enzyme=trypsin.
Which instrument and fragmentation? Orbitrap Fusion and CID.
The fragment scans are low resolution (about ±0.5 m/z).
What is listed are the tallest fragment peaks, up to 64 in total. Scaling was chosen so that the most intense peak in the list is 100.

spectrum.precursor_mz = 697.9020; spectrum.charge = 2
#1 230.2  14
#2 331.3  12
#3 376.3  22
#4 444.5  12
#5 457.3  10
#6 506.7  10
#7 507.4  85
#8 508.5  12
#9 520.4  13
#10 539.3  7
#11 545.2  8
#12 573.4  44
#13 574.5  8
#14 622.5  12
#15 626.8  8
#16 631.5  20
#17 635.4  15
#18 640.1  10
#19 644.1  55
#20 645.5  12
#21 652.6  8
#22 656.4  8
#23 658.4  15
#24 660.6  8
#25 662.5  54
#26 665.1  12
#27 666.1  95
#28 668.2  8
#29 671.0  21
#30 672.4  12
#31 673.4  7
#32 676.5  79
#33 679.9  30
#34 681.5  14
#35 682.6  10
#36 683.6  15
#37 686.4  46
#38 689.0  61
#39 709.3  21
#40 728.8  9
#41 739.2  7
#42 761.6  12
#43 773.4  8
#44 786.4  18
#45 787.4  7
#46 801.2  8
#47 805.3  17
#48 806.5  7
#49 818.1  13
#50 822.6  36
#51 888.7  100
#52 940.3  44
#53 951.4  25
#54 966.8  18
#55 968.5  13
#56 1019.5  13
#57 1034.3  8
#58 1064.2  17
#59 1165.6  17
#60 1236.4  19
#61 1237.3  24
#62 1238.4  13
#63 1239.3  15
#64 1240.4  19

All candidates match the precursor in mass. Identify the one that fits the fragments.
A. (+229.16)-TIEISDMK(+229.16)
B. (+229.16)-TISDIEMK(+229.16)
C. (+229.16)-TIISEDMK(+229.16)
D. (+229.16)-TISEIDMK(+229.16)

A fits best. Matched b and y ions: 14 for A, 8 for B, 11 for C and 11 for D.

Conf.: 99%
Peak annotations: b1 (331.3); y1 (376.3); b2 (444.5); y2 (507.4); y2 isotope (508.5); a3 (545.2); b3 (573.4); b3 isotope (574.5); y3 (622.5); b4 (686.4); p-H2O++ (689.0); y4 (709.3); b5 (773.4); y5 (822.6); b6 (888.7); y6 (951.4); b7 (1019.5)